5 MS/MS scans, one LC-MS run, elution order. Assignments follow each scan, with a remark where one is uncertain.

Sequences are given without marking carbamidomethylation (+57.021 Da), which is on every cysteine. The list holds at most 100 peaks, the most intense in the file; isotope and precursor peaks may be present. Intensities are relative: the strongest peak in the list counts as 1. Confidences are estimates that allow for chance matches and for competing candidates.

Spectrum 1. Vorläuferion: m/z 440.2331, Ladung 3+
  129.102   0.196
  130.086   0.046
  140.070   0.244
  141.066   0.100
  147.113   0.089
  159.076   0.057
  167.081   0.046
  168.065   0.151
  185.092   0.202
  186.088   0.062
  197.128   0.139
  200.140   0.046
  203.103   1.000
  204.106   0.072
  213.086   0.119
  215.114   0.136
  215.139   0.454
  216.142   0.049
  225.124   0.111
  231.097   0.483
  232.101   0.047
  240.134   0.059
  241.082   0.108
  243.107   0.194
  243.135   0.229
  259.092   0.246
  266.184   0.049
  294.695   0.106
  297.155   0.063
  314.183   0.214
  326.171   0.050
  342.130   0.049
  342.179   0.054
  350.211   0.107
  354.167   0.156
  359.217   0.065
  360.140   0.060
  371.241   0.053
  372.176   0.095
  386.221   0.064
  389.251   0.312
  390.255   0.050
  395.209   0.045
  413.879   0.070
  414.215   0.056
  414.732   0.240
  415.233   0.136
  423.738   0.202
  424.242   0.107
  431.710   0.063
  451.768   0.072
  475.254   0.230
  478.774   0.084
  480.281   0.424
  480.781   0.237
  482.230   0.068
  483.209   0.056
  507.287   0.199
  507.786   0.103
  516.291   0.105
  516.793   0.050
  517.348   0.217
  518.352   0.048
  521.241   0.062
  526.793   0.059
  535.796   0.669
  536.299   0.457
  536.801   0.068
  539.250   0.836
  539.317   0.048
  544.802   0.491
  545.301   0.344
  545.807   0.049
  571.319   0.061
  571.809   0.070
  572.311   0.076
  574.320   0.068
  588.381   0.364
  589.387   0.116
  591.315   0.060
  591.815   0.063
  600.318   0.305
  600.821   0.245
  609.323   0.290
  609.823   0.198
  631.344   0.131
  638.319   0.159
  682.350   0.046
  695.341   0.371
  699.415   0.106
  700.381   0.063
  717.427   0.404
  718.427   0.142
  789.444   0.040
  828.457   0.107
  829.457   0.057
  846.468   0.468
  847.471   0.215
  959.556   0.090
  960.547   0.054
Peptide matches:
#1 TEELEEAKK(+114.04)K	secure
Fragment annotation: [(147.113, "y1"), (389.251, "y2"), (517.348, "y3"), (588.381, "y4"), (294.695, "y4 2+"), (717.427, "y5"), (359.217, "y5 2+"), (846.468, "y6"), (423.738, "y6 2+"), (959.556, "y7"), (480.281, "y7 2+"), (544.802, "y8 2+"), (609.323, "y9 2+"), (231.097, "b2"), (360.140, "b3"), (129.102, "y1-H2O"), (130.086, "y1-NH3"), (371.241, "y2-H2O"), (699.415, "y5-H2O"), (350.211, "y5-H2O 2+"), (828.457, "y6-H2O"), (414.732, "y6-H2O 2+"), (535.796, "y8-H2O 2+"), (600.318, "y9-H2O 2+"), (213.086, "b2-H2O"), (342.130, "b3-H2O"), (203.103, "a2"), (200.140, "int. AK"), (215.139, "int. EL-CO"), (225.124, "int. EL-H2O"), (241.082, "int. EE-H2O"), (243.135, "int. EL"), (259.092, "int. EE"), (354.167, "int. EEL-H2O"), (372.176, "int. EEL"), (571.319, "int. EAKK(+114.04)"), (204.106, "a2 M+1"), (216.142, "int. EL-CO M+1"), (232.101, "b2 M+1"), (390.255, "y2 M+1"), (415.233, "y6-H2O 2+ M+1"), (424.242, "y6 2+ M+1"), (480.781, "y7 2+ M+1"), (518.352, "y3 M+1"), (536.299, "y8-H2O 2+ M+1"), (536.801, "y8-H2O 2+ M+2"), (545.301, "y8 2+ M+1"), (545.807, "y8 2+ M+2"), (589.387, "y4 M+1"), (600.821, "y9-H2O 2+ M+1"), (609.823, "y9 2+ M+1"), (718.427, "y5 M+1"), (829.457, "y6-H2O M+1"), (847.471, "y6 M+1")]
Likely interfering peptide: GGAGVGSM(+15.99)TK/2 at m/z 440.71, with b3 186.088, b4 243.107, b5 342.179, y4 482.230, y5 539.250, y6 638.319, y7 695.341

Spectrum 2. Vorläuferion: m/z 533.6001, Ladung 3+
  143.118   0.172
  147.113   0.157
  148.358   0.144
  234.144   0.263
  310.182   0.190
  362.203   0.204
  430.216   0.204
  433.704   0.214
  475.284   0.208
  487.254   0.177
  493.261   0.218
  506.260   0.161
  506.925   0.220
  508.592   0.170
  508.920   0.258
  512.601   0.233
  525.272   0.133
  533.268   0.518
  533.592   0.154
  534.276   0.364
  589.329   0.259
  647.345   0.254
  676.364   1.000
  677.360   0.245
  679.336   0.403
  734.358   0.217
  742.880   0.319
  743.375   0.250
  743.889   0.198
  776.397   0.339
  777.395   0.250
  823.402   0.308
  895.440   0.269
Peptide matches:
#1 KK(+114.04)EFEM(+15.99)SNLQSK	favoured
#2 K(+114.04)KEFEM(+15.99)SNLQSK	outside chance
These differ only in where the modification sits.
Fragment annotation (top candidate): [(147.113, "y1"), (234.144, "y2"), (362.203, "y3"), (475.284, "y4"), (589.329, "y5"), (676.364, "y6"), (823.402, "y7"), (647.345, "b4"), (776.397, "b5"), (777.395, "b5 M+1")]

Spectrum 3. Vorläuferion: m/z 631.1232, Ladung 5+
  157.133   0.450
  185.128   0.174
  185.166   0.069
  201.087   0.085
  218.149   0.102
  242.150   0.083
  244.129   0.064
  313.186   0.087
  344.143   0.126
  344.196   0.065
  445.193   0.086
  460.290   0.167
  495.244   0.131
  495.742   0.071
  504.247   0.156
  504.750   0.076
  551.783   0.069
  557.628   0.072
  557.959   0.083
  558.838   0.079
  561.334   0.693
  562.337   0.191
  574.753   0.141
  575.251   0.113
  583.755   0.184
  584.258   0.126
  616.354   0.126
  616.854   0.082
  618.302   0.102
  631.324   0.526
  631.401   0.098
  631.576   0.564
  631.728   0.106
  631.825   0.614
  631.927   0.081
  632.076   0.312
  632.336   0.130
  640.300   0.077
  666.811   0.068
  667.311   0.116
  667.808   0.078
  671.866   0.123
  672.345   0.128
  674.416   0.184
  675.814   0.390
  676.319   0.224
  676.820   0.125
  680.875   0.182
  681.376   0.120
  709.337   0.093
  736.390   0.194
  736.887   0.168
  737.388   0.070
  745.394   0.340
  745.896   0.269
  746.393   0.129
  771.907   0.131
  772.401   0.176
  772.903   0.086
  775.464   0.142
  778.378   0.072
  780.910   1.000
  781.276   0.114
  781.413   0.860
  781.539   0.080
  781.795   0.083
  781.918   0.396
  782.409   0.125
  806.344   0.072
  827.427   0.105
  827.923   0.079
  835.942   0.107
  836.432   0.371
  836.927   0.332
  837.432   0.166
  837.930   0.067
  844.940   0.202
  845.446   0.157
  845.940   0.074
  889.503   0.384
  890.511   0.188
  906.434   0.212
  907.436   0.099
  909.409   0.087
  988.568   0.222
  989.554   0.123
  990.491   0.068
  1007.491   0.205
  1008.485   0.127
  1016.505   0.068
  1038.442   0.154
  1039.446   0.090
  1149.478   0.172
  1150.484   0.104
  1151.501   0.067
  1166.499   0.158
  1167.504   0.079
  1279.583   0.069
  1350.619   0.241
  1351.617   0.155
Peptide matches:
#1 ALQEAHQQTLDDLQAEEDKVNTLTK(+114.04)AK	probable
#2 ALQEAHQQTLDDLQAEEDKVNTLTKAK(+114.04)	outside chance
These differ only in where the modification sits.
Fragment annotation (top candidate): [(218.149, "y2"), (460.290, "y3"), (561.334, "y4"), (674.416, "y5"), (775.464, "y6"), (889.503, "y7"), (988.568, "y8"), (558.838, "y9 2+"), (616.354, "y10 2+"), (680.875, "y11 2+"), (745.394, "y12 2+"), (780.910, "y13 2+"), (844.940, "y14 2+"), (1016.505, "y17 2+"), (185.128, "b2"), (313.186, "b3"), (778.378, "b7"), (906.434, "b8"), (1007.491, "b9"), (504.247, "b9 2+"), (618.302, "b11 2+"), (1350.619, "b12"), (675.814, "b12 2+"), (671.866, "y11-H2O 2+"), (736.390, "y12-H2O 2+"), (771.907, "y13-H2O 2+"), (772.401, "y13-NH3 2+"), (835.942, "y14-H2O 2+"), (836.432, "y14-NH3 2+"), (495.244, "b9-H2O 2+"), (551.783, "b10-H2O 2+"), (666.811, "b12-H2O 2+"), (667.311, "b12-NH3 2+"), (157.133, "a2"), (201.087, "int. EA"), (242.150, "int. LQ"), (244.129, "int. DK"), (344.143, "int. LDD"), (445.193, "int. TLDD"), (495.742, "b9-H2O 2+ M+1"), (504.750, "b9 2+ M+1"), (562.337, "y4 M+1"), (616.854, "y10 2+ M+1"), (667.808, "b12-NH3 2+ M+1"), (676.319, "b12 2+ M+1"), (676.820, "b12 2+ M+2"), (681.376, "y11 2+ M+1"), (736.887, "y12-H2O 2+ M+1"), (737.388, "y12-H2O 2+ M+2"), (745.896, "y12 2+ M+1"), (746.393, "y12 2+ M+2"), (772.903, "y13-NH3 2+ M+1"), (781.413, "y13 2+ M+1"), (781.918, "y13 2+ M+2"), (836.927, "y14-NH3 2+ M+1"), (837.432, "y14-NH3 2+ M+2"), (837.930, "y14-NH3 2+ M+3"), (845.446, "y14 2+ M+1"), (845.940, "y14 2+ M+2"), (890.511, "y7 M+1"), (907.436, "b8 M+1"), (1351.617, "b12 M+1")]

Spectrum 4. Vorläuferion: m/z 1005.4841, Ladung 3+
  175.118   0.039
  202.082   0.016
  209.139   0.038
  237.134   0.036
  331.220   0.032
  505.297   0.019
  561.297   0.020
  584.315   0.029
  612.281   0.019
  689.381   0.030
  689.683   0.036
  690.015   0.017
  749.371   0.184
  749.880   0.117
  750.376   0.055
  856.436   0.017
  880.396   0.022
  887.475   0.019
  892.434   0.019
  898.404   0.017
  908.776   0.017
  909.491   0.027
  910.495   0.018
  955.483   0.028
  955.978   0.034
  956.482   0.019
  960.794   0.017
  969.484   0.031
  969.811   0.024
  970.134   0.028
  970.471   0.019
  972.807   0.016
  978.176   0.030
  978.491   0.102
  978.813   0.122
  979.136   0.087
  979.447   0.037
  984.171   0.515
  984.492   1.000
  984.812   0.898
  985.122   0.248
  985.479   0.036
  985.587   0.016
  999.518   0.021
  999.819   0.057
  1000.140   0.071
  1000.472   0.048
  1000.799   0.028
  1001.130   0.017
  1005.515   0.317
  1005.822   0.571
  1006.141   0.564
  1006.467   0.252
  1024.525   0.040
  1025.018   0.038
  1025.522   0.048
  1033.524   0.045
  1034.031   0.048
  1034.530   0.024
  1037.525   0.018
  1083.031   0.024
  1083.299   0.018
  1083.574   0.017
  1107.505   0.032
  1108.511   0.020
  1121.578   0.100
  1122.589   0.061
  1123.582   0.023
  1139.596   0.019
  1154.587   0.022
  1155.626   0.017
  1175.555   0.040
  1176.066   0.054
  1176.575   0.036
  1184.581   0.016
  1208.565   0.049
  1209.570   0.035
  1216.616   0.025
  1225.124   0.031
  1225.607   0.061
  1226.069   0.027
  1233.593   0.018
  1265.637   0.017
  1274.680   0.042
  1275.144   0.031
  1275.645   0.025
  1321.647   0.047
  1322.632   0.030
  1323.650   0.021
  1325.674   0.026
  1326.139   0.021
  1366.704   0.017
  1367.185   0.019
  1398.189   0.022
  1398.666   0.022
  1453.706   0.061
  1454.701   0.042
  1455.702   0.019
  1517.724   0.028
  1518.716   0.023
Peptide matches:
#1 NSM(+15.99)TVVWDRPTVDGGSEINGYFLERR	probable
Fragment annotation: [(175.118, "y1"), (331.220, "y2"), (584.315, "y9 2+"), (749.371, "y13 2+"), (856.436, "y15 2+"), (955.483, "y17 2+"), (1033.524, "y18 2+"), (1233.593, "y21 2+"), (202.082, "b2"), (1517.724, "b13"), (1037.525, "y8-NH3"), (1024.525, "y18-H2O 2+"), (1175.555, "y20-NH3 2+"), (1398.189, "y24-H2O 2+"), (1398.666, "y24-NH3 2+"), (1453.706, "b13-CH4SO"), (999.819, "p-NH3 3+"), (955.978, "y17 2+ M+1"), (956.482, "y17 2+ M+2"), (1025.018, "y18-H2O 2+ M+1"), (1025.522, "y18-H2O 2+ M+2"), (1034.031, "y18 2+ M+1"), (1034.530, "y18 2+ M+2"), (1176.066, "y20-NH3 2+ M+1"), (1176.575, "y20-NH3 2+ M+2"), (1454.701, "b13-CH4SO M+1"), (1455.702, "b13-CH4SO M+2"), (1518.716, "b13 M+1")]

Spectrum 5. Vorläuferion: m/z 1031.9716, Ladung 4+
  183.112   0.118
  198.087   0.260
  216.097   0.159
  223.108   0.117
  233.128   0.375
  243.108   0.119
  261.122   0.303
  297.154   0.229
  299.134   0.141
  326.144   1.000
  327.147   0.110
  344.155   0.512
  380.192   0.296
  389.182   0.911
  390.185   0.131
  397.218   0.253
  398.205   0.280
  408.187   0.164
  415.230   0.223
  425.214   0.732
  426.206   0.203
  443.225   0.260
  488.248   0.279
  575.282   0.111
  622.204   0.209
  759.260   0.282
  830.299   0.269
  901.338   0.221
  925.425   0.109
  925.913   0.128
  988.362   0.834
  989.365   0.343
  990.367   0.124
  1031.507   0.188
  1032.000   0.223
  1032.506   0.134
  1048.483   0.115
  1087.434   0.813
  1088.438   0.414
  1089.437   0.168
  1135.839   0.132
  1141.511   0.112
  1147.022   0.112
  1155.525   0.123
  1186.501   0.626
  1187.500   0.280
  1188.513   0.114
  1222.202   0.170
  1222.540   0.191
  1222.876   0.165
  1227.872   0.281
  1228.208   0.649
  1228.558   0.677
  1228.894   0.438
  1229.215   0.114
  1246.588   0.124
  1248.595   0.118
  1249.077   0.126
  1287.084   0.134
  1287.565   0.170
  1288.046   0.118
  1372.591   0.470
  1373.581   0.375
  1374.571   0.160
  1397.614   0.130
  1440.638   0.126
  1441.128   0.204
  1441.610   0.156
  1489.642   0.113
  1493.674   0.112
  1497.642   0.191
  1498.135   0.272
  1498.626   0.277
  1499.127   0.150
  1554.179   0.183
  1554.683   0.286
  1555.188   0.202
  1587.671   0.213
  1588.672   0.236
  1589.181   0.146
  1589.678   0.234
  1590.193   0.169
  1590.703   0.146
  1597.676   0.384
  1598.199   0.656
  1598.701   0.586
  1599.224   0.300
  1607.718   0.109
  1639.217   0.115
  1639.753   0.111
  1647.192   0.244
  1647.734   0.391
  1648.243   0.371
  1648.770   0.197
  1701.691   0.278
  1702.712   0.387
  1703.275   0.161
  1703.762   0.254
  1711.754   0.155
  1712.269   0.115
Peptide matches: unknown

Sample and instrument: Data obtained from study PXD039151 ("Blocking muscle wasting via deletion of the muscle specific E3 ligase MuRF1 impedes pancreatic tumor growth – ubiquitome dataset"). Sample organism: Mus musculus. Tibialis anterior muscles pooled per group (3-6 mice), proteins extracted and trypsin digested, diGly (K-ε-GG) peptides enriched with the PTMScan Ubiquitin Remnant Motif kit, LC-MS/MS on Orbitrap Fusion Lumos. Experimental condition: material: tibialis anterior muscle (pooled); extract: diGly (K-ε-GG) ubiquitin remnant peptide enrichment. The proteins were cleaved with trypsin. Peptides were fragmented with HCD and the spectra were recorded on Orbitrap Fusion Lumos.